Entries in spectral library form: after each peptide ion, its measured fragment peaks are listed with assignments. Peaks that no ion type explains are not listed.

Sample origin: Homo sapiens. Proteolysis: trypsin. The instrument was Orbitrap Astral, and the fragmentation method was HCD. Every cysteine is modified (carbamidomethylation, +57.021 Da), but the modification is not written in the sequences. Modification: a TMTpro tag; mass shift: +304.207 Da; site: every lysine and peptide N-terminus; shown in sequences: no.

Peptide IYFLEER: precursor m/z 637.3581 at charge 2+
112.086:13 [imm R-NH3]
120.081:28 [imm F]
136.076:6 [imm Y]
158.092:22 [y1-NH3+]
175.118:86 [y1+]
286.152:6 [y2-H2O+]
287.134:19 [y2-NH3+]
304.161:100 [y2+]
305.215:21 [cleaved tag]
311.138:13 [internal-YF]
390.302:21 [a1+]
418.297:39 [b1+]
424.222:8 [internal-YFL]
519.242:5 [internal-FLEE]
529.260:6 [y4-NH3+]
546.286:11 [y4+]
553.267:7 [internal-YFLE]
581.362:44 [b2+]
676.329:7 [y5-NH3+]
700.433:7 [a3+]
728.430:44 [b3+]
839.390:6 [y6-NH3+]
841.513:17 [b4+]
856.419:27 [y6+]
970.554:18 [b5+]
Reliability: 0.98

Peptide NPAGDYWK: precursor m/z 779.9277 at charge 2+
159.092:29 [imm W]
226.117:22 [internal-PAG]
305.214:18 [cleaved tag]
341.143:25 [internal-PAGD]
391.261:18 [a1+]
419.255:97 [b1+]
451.319:100 [y1+]
637.397:14 [y2+]
800.471:37 [y3+]
972.509:18 [y5+]
1140.604:33 [y7+]
Reliability: 0.95

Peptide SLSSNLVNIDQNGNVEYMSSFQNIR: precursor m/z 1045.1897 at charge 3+
175.118:22 [y1+]
214.117:7 [internal-VN]
288.203:10 [y2+]
402.250:8 [y3+]
471.219:10 [internal-NIDQ]
505.329:23 [b2+]
574.350:14 [b3-H2O+]
592.369:13 [b3+]
661.385:7 [b4-H2O+]
679.392:12 [b4+]
764.406:17 [y6+]
775.423:10 [b5-H2O+]
793.438:100 [b5+]
851.436:28 [y7+]
878.526:10 [a6+]
906.522:82 [b6+]
982.472:34 [y8+]
1005.598:29 [b7+]
1091.642:10 [a8+]
1102.602:12 [b8-NH3+]
1119.633:42 [b8+]
1145.541:32 [y9+]
1274.586:61 [y10+]
1347.748:7 [b10+]
1373.643:12 [y11+]
1544.718:26 [y13+]
1658.752:12 [y14+]
Reliability: 0.99